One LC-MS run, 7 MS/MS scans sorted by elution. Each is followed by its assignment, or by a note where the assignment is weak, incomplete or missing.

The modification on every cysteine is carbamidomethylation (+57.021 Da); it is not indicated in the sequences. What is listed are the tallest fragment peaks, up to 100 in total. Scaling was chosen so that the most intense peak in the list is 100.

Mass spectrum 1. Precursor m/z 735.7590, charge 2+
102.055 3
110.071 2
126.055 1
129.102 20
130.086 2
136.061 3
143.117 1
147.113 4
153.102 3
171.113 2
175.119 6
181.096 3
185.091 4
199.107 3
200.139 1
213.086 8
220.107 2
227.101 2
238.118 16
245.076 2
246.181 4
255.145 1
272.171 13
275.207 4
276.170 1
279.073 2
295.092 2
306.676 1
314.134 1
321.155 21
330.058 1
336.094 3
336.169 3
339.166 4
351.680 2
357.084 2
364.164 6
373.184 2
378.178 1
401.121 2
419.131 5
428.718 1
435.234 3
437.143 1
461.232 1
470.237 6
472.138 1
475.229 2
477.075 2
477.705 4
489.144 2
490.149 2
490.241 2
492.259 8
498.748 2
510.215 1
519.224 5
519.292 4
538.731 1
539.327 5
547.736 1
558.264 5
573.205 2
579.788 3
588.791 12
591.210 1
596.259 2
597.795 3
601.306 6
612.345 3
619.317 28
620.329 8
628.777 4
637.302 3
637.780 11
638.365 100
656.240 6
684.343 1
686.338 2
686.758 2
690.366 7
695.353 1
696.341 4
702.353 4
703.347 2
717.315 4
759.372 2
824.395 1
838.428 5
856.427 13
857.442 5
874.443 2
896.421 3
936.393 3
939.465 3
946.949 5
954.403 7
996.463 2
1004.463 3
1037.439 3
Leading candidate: T[+79.9663]PGT[+79.9663]PGT[+79.9663]PSYPR, 95%
Precursor mass error: +0.3 ppm
Measured neutral mass: 1469.503 Da
Residues the ladder does not order: T1-P2, P5-T7, P8-S9
Explained peaks: 175.119 -> y1 | 181.096 -> b2-H3PO4 | 238.118 -> b3-H3PO4 | 255.145 -> y2-NH3 | 272.171 -> y2 | 279.073 -> b2 | 336.094 -> b3 | 351.680 -> y6-H3PO4^2 | 419.131 -> b4-H3PO4 | 428.718 -> y8-H3PO4^2 | 435.234 -> y3 | 477.705 -> y8^2 | 519.224 -> y9-H3PO4^2 | 547.736 -> y10-H3PO4^2 | 573.205 -> b6-H3PO4 | 596.259 -> y11-H3PO4^2 | 601.306 -> y5-H2O | 619.317 -> y5 | 702.353 -> y6-H3PO4 | 759.372 -> y7-H3PO4 | 856.427 -> y8-H3PO4 | 936.393 -> y8-H2O | 954.403 -> y8 | 1037.439 -> y9-H3PO4

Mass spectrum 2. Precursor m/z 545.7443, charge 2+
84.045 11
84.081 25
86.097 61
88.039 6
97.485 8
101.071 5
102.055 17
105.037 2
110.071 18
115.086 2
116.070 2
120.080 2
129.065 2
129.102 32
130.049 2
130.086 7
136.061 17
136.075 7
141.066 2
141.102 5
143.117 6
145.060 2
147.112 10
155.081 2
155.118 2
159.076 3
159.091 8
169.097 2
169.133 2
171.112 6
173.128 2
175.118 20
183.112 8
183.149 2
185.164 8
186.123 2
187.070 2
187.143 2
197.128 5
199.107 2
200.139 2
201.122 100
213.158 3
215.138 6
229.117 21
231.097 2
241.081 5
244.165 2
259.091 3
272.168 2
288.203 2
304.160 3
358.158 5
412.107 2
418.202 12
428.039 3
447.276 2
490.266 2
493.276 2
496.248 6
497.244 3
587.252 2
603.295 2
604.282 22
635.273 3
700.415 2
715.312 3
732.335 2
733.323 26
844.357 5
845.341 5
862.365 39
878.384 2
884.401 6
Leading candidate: DLEEWNQ[+0.9840]R, 98%
Precursor mass error: +1.2 ppm
Measured neutral mass: 1089.474 Da
Residues the ladder does not order: D1-L2
Explained peaks: 84.045 -> imm E-H2O | 86.097 -> imm L/I | 88.039 -> a1 | 102.055 -> imm E | 159.091 -> imm W | 175.118 -> y1 | 201.122 -> a2 | 229.117 -> b2 | 231.097 -> int(EE-CO) | 241.081 -> int(EE-H2O) | 259.091 -> int(EE) | 304.160 -> y2 | 358.158 -> b3 | 418.202 -> y3 | 587.252 -> y4-NH3 | 604.282 -> y4 | 715.312 -> y5-H2O | 733.323 -> y5 | 844.357 -> y6-H2O | 845.341 -> y6-NH3 | 862.365 -> y6

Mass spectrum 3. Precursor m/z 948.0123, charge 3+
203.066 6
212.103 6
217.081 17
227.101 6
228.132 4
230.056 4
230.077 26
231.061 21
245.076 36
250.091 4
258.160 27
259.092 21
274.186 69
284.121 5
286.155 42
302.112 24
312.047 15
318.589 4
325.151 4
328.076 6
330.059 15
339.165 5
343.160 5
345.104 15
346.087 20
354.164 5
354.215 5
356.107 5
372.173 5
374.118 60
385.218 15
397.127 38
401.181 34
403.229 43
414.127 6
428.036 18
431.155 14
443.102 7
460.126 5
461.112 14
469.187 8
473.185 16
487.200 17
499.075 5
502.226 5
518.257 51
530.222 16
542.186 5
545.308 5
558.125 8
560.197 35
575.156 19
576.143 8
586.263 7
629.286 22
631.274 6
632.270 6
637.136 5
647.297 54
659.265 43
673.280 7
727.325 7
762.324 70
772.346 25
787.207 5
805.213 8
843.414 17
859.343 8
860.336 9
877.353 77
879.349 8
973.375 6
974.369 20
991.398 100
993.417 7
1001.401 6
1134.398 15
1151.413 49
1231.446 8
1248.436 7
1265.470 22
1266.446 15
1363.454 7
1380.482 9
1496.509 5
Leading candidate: VWDEEINDDDDDDNCNDDEDEVR isolated at M+1, 90%
Measured neutral mass: 2841.015 Da (M+1 peak)
Residues the ladder does not order: V1-W2, N7-D12, V22-R23
Explained peaks: 203.066 -> int(DD-CO) | 217.081 -> int(DE-CO) | 228.132 -> int(IN) | 230.077 -> int(ND) | 231.061 -> int(DD) | 245.076 -> int(DE) | 258.160 -> a2 | 259.092 -> int(EE) | 274.186 -> y2 | 286.155 -> b2 | 302.112 -> int(WD) | 343.160 -> int(IND) | 345.104 -> int(NDD) | 346.087 -> int(DDD) | 354.164 -> int(EEI-H2O) | 356.107 -> int(DEE-H2O) | 372.173 -> int(EEI) | 374.118 -> int(DEE) | 385.218 -> y3-H2O | 401.181 -> b3 | 403.229 -> y3 | 431.155 -> int(WDE) | 460.126 -> int(NDDD) | 461.112 -> int(DDDD) | 473.185 -> int(EDEV) | 487.200 -> y8-H2O^2 | 502.226 -> a4 | 518.257 -> y4 | 530.222 -> b4 | 560.197 -> int(WDEE) | 629.286 -> y5-H2O | 631.274 -> a5 | 647.297 -> y5 | 659.265 -> b5 | 762.324 -> y6 | 772.346 -> b6 | 859.343 -> y7-H2O | 860.336 -> y7-NH3 | 877.353 -> y7 | 973.375 -> y8-H2O | 974.369 -> y8-NH3 | 991.398 -> y8 | 1134.398 -> y9-NH3 | 1151.413 -> y9 | 1248.436 -> y10-NH3 | 1265.470 -> y10 | 1363.454 -> y11-NH3 | 1380.482 -> y11

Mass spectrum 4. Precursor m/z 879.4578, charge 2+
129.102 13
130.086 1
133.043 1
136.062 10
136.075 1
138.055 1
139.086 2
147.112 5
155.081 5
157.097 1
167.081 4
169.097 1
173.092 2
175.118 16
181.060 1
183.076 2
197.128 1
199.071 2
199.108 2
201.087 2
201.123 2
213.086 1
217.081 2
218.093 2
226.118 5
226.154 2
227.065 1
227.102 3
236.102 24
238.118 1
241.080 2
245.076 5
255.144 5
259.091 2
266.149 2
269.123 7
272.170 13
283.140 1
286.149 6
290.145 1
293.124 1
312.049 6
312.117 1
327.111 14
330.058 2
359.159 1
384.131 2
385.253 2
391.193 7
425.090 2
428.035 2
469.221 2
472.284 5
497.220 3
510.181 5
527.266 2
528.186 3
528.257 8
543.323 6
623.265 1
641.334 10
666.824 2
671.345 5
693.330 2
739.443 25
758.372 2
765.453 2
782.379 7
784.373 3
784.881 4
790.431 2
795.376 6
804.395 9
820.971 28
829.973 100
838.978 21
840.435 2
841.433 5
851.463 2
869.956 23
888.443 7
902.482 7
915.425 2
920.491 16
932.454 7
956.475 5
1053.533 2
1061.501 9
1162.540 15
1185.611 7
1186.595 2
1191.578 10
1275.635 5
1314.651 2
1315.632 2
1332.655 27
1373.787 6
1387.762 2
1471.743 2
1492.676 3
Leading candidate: ERPLQQVS[+79.9663]PVASIPR isolated at M+1, 99%
Measured neutral mass: 1756.901 Da (M+1 peak)
Residues the ladder does not order: E1-R2, P3-V7, P9-V10
Explained peaks: 175.118 -> y1 | 255.144 -> y2-NH3 | 269.123 -> b2-NH3 | 272.170 -> y2 | 286.149 -> b2 | 385.253 -> y3 | 472.284 -> y4 | 543.323 -> y5 | 739.443 -> y7 | 765.453 -> y14-H3PO4^2 | 829.973 -> parent-H3PO4^2 | 851.463 -> b7 | 869.956 -> parent-H2O^2 | 920.491 -> b8-H3PO4 | 1373.787 -> y13-H3PO4 | 1387.762 -> b13-H3PO4 | 1471.743 -> y13

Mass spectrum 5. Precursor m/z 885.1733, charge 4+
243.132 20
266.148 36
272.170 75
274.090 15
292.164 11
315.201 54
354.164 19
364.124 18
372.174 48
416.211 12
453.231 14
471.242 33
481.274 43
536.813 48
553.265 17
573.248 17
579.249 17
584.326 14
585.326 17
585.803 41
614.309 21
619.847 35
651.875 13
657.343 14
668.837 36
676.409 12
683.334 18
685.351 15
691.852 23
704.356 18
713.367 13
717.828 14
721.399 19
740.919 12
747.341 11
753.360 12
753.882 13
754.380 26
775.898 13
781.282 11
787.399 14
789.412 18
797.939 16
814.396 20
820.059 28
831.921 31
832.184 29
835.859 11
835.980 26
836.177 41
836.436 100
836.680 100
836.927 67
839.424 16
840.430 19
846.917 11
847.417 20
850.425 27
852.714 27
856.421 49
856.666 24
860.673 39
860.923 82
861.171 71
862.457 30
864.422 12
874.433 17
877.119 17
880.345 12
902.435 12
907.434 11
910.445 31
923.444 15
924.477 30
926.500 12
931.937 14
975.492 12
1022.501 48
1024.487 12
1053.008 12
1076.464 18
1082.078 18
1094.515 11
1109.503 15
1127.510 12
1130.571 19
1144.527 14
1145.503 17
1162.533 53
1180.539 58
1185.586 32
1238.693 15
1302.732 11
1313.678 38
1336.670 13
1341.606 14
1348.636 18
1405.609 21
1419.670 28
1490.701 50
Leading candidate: EIEVLEHGDSAPAAAKEN[+0.9840]AVAPS[+79.9663]PVRAPAPS[+79.9663]PAK, 90%
Precursor mass error: +1.4 ppm
Measured neutral mass: 3536.664 Da
Residues the ladder does not order: E1-I2, G8-S10, P12-A13, K16-E17, A19-A21, P22-S23, P24-R26, P28-A29, P30-S31, P32-K34
Explained peaks: 243.132 -> b2 | 266.148 -> int(PAP) | 315.201 -> y3 | 354.164 -> b3-H2O | 364.124 -> int(S[+79.9663]PV) | 372.174 -> b3 | 453.231 -> b4-H2O | 471.242 -> b4 | 481.274 -> y5-H3PO4 | 536.813 -> y11-H3PO4^2 | 579.249 -> y5 | 584.326 -> b5 | 585.803 -> y11^2 | 668.837 -> y13-H3PO4^2 | 704.356 -> y14-H3PO4^2 | 713.367 -> b6 | 717.828 -> y13^2 | 747.341 -> y7 | 753.882 -> y15-H3PO4^2 | 789.412 -> y16-H3PO4^2 | 846.917 -> y17-H3PO4^2 | 847.417 -> y17-H3PO4^2 M+1 | 850.425 -> b7 | 860.673 -> parent-H3PO4^4 | 860.923 -> parent-H3PO4^4 M+1 | 861.171 -> parent-H3PO4^4 M+2 | 874.433 -> b17^2 | 907.434 -> b26^3 | 931.937 -> b18^2 | 975.492 -> y19-H3PO4^2 | 1024.487 -> y19^2 | 1109.503 -> b10 | 1130.571 -> y23-H3PO4^2 | 1162.533 -> b11-H2O | 1180.539 -> b11 | 1336.670 -> y13-H3PO4 | 1348.636 -> b13 | 1419.670 -> b14 | 1490.701 -> b15

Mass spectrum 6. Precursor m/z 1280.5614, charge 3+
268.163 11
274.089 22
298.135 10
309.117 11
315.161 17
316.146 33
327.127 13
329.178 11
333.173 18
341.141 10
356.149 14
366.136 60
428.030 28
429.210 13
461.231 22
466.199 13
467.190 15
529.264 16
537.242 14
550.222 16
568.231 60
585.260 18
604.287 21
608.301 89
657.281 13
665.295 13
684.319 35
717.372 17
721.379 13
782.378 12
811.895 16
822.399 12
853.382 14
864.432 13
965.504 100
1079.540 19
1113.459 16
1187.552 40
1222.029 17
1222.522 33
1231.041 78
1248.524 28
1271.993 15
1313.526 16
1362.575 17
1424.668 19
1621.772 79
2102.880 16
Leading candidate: QSQGTT[+79.9663]PDTTPARTPTEEGT[+79.9663]PTSEQNPFLFQEGK isolated at M+2, 15% or QSQGTTPDTT[+79.9663]PARTPTEEGT[+79.9663]PTSEQNPFLFQEGK isolated at M+2, 10% or QSQGTTPDTTPART[+79.9663]PTEEGT[+79.9663]PTSEQNPFLFQEGK isolated at M+2, 10% or QSQGTT[+79.9663]PDTT[+79.9663]PARTPTEEGTPTSEQNPFLFQEGK isolated at M+2, 5% or none of these, 60%
Same sequence; the site is what is uncertain.
Measured neutral mass: 3838.662 Da (M+2 peak)
Explained peaks, assuming the first: 315.161 -> y3-H2O | 316.146 -> y3-NH3 | 327.127 -> b3-NH3 | 333.173 -> y3 | 461.231 -> y4 | 585.260 -> b6-H3PO4 | 608.301 -> y5 | 657.281 -> int(PTSEQN) | 721.379 -> y6 | 811.895 -> b16-H3PO4^2 | 965.504 -> y8 | 1079.540 -> y9 | 1424.668 -> b14-H3PO4 | 1621.772 -> y14

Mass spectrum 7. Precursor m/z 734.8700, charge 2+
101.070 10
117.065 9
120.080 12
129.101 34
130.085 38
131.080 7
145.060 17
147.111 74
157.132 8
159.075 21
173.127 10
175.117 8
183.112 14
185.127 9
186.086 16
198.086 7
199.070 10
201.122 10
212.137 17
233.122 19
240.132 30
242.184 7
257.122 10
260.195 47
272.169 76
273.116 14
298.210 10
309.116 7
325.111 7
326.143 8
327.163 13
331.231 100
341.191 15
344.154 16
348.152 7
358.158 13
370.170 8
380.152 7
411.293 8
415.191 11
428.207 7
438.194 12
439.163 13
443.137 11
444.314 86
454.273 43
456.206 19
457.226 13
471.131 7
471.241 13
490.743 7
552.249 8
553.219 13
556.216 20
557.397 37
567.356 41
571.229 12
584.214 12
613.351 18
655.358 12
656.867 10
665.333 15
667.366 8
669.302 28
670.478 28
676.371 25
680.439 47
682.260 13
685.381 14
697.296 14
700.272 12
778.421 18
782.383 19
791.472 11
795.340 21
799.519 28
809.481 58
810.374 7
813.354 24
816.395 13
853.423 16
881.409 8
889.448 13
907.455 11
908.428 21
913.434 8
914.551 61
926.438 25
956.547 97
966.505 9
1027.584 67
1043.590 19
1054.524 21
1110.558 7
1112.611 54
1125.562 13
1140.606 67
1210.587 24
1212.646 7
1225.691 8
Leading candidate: GSIS[+79.9663]EDELIIAIK isolated at M+1, 99%
Measured neutral mass: 1467.725 Da (M+1 peak)
Residues the ladder does not order: G1-S2
Explained peaks: 117.065 -> a2 | 129.101 -> y1-H2O | 130.085 -> y1-NH3 | 145.060 -> b2 | 147.111 -> y1 | 240.132 -> b3-H2O | 242.184 -> y2-H2O | 260.195 -> y2 | 298.210 -> int(IIA) | 327.163 -> b4-H3PO4 | 331.231 -> y3 | 358.158 -> int(DEL) | 411.293 -> int(LIIA) | 444.314 -> y4 | 456.206 -> b5-H3PO4 | 471.241 -> int(DELI) | 557.397 -> y5 | 571.229 -> b6-H3PO4 | 613.351 -> y11-H3PO4^2 | 656.867 -> y12-H3PO4^2 | 670.478 -> y6 | 685.381 -> parent-H3PO4^2 | 700.272 -> b7-H3PO4 | 799.519 -> y7 | 813.354 -> b8-H3PO4 | 914.551 -> y8 | 926.438 -> b9-H3PO4 | 1043.590 -> y9 | 1110.558 -> b11-H3PO4 | 1112.611 -> y10-H3PO4 | 1210.587 -> y10 | 1225.691 -> y11-H3PO4

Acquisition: The study's record names Macaca mulatta and Rattus norvegicus. Recorded for this sample: material: dorsolateral prefrontal cortex; time: 25.3 years of age; age group: aged; extract: heat-stable fraction, TiO2 phosphopeptide enrichment. The digestion used trypsin. Data were collected on Q Exactive.